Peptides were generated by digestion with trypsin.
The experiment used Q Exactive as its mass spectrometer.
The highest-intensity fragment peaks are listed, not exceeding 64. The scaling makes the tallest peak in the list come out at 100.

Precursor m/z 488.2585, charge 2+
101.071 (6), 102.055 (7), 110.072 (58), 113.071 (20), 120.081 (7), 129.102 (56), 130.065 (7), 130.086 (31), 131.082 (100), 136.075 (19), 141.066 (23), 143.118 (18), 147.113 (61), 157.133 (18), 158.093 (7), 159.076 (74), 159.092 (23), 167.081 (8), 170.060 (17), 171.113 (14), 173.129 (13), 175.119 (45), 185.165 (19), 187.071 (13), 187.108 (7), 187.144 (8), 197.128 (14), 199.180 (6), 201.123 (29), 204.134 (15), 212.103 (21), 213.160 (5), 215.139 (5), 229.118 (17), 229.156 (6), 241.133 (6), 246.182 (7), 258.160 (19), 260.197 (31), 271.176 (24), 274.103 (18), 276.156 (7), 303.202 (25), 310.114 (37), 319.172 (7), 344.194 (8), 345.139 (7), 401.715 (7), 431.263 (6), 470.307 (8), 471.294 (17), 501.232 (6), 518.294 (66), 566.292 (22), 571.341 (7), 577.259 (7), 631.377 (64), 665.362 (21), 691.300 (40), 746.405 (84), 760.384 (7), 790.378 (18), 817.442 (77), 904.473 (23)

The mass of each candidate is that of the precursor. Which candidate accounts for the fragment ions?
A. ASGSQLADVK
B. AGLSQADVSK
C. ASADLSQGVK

C, namely ASADLSQGVK. Looking at matched b and y ions, we get 5 for A, 2 for B and 11 for C.

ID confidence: confident, 99%
Explained peaks:
101.071: imm. Q
129.102: y1-18
130.086: y1-17
131.082: a2
141.066: b2-18
147.113: y1
159.076: b2
173.129: int LS-28
187.071: int AD
201.123: int LS
212.103: b3-18
229.118: int DL
229.156: y2-17
246.182: y2
274.103: int SAD
303.202: y3
345.139: b4
431.263: y4
518.294: y5
631.377: y6
746.405: y7
817.442: y8
904.473: y9